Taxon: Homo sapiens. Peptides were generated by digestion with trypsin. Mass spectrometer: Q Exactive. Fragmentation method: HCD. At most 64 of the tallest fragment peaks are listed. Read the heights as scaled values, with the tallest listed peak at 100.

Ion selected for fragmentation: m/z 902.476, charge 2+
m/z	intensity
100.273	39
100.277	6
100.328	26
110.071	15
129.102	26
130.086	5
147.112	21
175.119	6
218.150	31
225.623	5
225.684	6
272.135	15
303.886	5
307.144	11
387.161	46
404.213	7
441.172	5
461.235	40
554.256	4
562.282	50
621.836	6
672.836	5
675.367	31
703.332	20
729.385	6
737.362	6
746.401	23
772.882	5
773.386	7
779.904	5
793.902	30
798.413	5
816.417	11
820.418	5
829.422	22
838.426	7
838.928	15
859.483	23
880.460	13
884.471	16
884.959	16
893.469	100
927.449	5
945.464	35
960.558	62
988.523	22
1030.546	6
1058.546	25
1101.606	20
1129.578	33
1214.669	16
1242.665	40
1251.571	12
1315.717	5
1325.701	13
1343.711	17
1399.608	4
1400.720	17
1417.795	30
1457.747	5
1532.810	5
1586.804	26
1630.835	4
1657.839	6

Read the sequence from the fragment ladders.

Precursor m/z 902.476, charge 2+, neutral mass 1802.937 Da.

y fragments, read from the C-terminus, starting with one water and one proton (19.018):
y1 147.112: +128.094 = K
y2 218.150: +71.038 = A
y 404.213: +186.063 = a gap, perhaps W, or A + D, or E + G
y 461.235: +57.022 = G
y 562.282: +101.047 = T
y 675.367: +113.085 = L/I
y 746.401: +71.034 = A
y 859.483: +113.082 = L/I
y 988.523: +129.040 = E
y 1101.606: +113.083 = L/I
y 1417.795: +316.189 = unidentified residues
y 1532.810: +115.015 = D
What is left from the last y ion to MH+: 271.13 = a gap, perhaps D + R

With a proton (1.007) as the starting point, the b ladder from the N-terminus reads:
b2 272.135: +271.128 = a gap, perhaps D + R
b3 387.161: +115.026 = D
b 703.332: +316.171 = unidentified residues
b 816.417: +113.085 = L/I
b 945.464: +129.047 = E
b 1058.546: +113.082 = L/I
b 1129.578: +71.032 = A
b 1242.665: +113.087 = L/I
b 1343.711: +101.046 = T
b 1400.720: +57.009 = G
b 1457.747: +57.027 = G
b 1586.804: +129.057 = E
b 1657.839: +71.035 = A
Subtracting water and the last b ion from MH+: 128.10 = K

That gives [271.128 Da]D[316.171 Da]LELALTGGEAK; these steps do not settle the rest. Read L as L or I.

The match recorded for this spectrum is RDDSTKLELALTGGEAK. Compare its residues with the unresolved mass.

- RD: calculated 271.128, observed 271.128
- STK: calculated 316.175, observed 316.171
The whole peptide comes to 1802.937 Da, against 1802.937 measured.

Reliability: 99%
Annotated peaks: y_1 +K 147.112; y_2 +A 218.150; y_4 +GE 404.213; y_5 +G 461.235; y_6 +T 562.282; y_7 +L 675.367; y_8 +A 746.401; y_9 +L 859.483; y_10 +E 988.523; y_11 +L 1101.606; y_14 +STK 1417.795; y_15 +D 1532.810; b_2 +RD 272.135; b_3 +D 387.161; b_6 +STK 703.332; b_7 +L 816.417; b_8 +E 945.464; b_9 +L 1058.546; b_10 +A 1129.578; b_11 +L 1242.665; b_11(2+) 621.836; b_12 +T 1343.711; b_13 +G 1400.720; b_14 +G 1457.747; b_14(2+) 729.385; b_15 +E 1586.804; b_15(2+) 793.902; b_16 +A 1657.839; b_16(2+) 829.422; y_1-H2O 129.102; y_1-NH3 130.086; b_7-H2O 798.413; b_8-H2O 927.449; b_12-H2O 1325.701; b_16-H2O(2+) 820.418; a_9 1030.546; a_11 1214.669; a_12 1315.717; precursor-H2O(2+) 893.469